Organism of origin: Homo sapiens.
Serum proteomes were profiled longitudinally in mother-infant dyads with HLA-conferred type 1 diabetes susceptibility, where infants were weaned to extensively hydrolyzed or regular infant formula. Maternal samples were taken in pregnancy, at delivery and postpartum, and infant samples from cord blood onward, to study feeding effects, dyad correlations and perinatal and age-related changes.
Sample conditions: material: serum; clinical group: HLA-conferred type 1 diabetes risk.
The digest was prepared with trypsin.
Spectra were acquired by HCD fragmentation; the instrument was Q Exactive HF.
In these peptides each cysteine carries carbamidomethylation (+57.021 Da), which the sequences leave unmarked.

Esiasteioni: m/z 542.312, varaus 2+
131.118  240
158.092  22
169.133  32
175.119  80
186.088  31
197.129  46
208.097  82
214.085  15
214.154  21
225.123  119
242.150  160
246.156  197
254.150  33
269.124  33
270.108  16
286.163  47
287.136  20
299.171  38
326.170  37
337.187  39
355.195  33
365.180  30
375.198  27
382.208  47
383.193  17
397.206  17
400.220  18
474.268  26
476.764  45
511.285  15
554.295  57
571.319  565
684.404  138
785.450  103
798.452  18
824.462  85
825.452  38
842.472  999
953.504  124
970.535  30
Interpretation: LQGTLPVEAR
Certainty: 99%
Lower-ranked matches: none
PTMs: none; Calculated mass: 1082.6084 Da; Share of listed intensity explained: 86%; Cleavages seen: 9 of 9; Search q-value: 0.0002; Protein: Complement C5 (C5, P01031); Location: 1129-1138; Protein's organism: Homo sapiens; Neutral mass: 1082.609 Da; Order not shown by the fragments: none
What each peak is:
175.119 → y1
246.156 → y2
375.198 → y3
474.268 → y4
571.319 → y5
286.163 → y5²⁺
684.404 → y6
785.450 → y7
842.472 → y8
970.535 → y9
242.150 → b2
299.171 → b3
400.220 → b4
158.092 → y1-NH3
554.295 → y5-NH3
824.462 → y8-H2O
825.452 → y8-NH3
953.504 → y9-NH3
476.764 → y9-H2O²⁺
225.123 → b2-NH3
382.208 → b4-H2O
383.193 → b4-NH3
214.154 → a2
169.133 → int PV-CO
186.088 → int QG
197.129 → int PV
269.124 → int QGT-H2O
287.136 → int QGT
326.170 → int PVE
397.206 → int PVEA